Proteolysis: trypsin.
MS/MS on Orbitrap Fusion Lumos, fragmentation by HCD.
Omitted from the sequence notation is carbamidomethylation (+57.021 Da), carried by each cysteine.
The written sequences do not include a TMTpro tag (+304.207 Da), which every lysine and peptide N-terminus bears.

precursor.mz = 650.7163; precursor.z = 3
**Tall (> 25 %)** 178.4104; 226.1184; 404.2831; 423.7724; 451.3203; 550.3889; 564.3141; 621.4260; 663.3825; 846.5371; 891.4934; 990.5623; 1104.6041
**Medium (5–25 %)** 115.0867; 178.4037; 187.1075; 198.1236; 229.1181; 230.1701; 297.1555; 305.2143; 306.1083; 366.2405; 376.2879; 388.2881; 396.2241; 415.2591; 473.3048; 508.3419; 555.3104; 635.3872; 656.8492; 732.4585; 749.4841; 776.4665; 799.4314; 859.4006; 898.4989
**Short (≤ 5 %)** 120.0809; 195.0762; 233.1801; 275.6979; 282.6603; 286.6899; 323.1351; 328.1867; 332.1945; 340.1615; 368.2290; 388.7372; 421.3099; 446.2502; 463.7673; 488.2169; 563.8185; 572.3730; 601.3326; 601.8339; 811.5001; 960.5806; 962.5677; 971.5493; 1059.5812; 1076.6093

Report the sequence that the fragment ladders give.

Since the precursor at m/z 650.7163 has charge 3+, its neutral mass is 1949.127 Da.

The y ladder begins at 19.018 (water plus a proton) and is read from the C-terminus:
y1 451.3203: +432.3025 = K(+304.21)
y2 550.3889: +99.0686 = V
y3 621.4260: +71.0371 = A
y4 749.4841: +128.0581 = Q
y5 846.5371: +97.0530 = P
y6 960.5806: +114.0435 = N
Beyond the last y ion, up to the whole peptide (MH+): 989.55 = a gap that this step does not resolve

Beginning at a proton (1.007), read the b ions from the N-terminus:
b1 404.2831: +403.2758 = V with the terminal +304.21
b2 564.3141: +160.0310 = C(+57.02)
b3 663.3825: +99.0684 = V
b4 776.4665: +113.0840 = L/I
b5 891.4934: +115.0269 = D
b6 990.5623: +99.0689 = V
b7 1104.6041: +114.0418 = N

It matches VCVLDVNPQAVK, which is 1949.127 Da by calculation. Note that the steps do not separate L from I.

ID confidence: secure, 99%
Fragment assignments: 198.1236 int. PQ-CO, 226.1184 int. PQ, 229.1181 int. LD, 275.6979 y2++, 297.1555 int. PQA, 305.2143 whole tag, 328.1867 int. VLD, 340.1615 int. NPQ, 376.2879 a1, 396.2241 int. PQAV, 404.2831 b1, 415.2591 y5-NH3++, 423.7724 y5++, 451.3203 y1, 488.2169 int. CVLD, 550.3889 y2, 564.3141 b2, 621.4260 y3, 635.3872 a3, 663.3825 b3, 732.4585 y4-NH3, 749.4841 y4, 776.4665 b4, 846.5371 y5, 891.4934 b5, 960.5806 y6, 962.5677 a6, 990.5623 b6, 1076.6093 a7, 1104.6041 b7